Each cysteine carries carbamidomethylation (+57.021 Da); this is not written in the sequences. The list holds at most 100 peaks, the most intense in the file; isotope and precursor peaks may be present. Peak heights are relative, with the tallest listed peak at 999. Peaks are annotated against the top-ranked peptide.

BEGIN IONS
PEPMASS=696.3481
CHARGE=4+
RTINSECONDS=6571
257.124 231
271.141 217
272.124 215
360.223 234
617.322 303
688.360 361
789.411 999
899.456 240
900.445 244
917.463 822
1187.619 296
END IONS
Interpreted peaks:
mz,ion
360.223,y4
617.322,y7
688.360,y8
789.411,y9
917.463,y10
1187.619,y13
257.124,b3
899.456,y10-H2O
900.445,y10-NH3
271.141,AAQ internal
272.124,AEA internal
Interpretation: GQAEAAAAQAQNTAAAAVGNVQTAAADAAAK
How sure: possible, 60%
Runners-up: none of these, possible, 40%
Observed mass: 2781.363 Da

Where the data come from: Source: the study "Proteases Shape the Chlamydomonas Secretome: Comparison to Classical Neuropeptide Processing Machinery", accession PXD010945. The sample derives from Chlamydomonas reinhardtii. Conditions of this sample: material: soluble secretome of mating gametes; extract: SDS-PAGE gel slice, tryptic digest. Digested with trypsin. Which instrument? Orbitrap Fusion.